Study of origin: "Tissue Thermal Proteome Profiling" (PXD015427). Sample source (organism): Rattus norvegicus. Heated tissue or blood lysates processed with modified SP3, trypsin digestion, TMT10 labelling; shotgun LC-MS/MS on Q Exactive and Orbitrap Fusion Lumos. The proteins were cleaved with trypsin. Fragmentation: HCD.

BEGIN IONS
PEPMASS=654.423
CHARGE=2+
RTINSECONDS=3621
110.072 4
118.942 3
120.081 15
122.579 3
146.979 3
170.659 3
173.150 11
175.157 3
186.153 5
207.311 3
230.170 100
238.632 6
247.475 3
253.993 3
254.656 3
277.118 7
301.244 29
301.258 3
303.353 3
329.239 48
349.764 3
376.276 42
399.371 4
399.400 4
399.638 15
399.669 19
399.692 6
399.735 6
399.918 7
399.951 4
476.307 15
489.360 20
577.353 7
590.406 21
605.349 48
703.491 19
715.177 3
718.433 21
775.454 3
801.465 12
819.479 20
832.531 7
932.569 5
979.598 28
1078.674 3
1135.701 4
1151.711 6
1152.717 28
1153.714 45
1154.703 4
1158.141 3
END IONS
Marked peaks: {"imm. F": 120.081, "tag ion": 230.170, "internal-FE": 277.118, "a(1)+": 301.244, "b(1)+": 329.239, "y(1)+": 376.276, "b(2)+": 476.307, "y(2)+": 489.360, "a(3)+": 577.353, "y(3)+": 590.406, "b(3)+": 605.349, "y(4)+": 703.491, "b(4)+": 718.433, "b(5)-H2O+": 801.465, "b(5)+": 819.479, "y(5)+": 832.531, "b(6)+": 932.569, "y(6)+": 979.598}
Likeliest peptide: (tmt)-VFEITLK(tmt)
Confidence: 99%
Competing matches: none
PTMs: a TMT 6/10/11-plex tag on the N-terminus and a TMT 6/10/11-plex tag on K7
Matched intensity: 67%
Bonds covered: 6 of 6
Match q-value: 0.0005
Protein: Uncharacterized protein (ENSRNOG00000069878, A0A8I6AUG6)
Residues: 237-243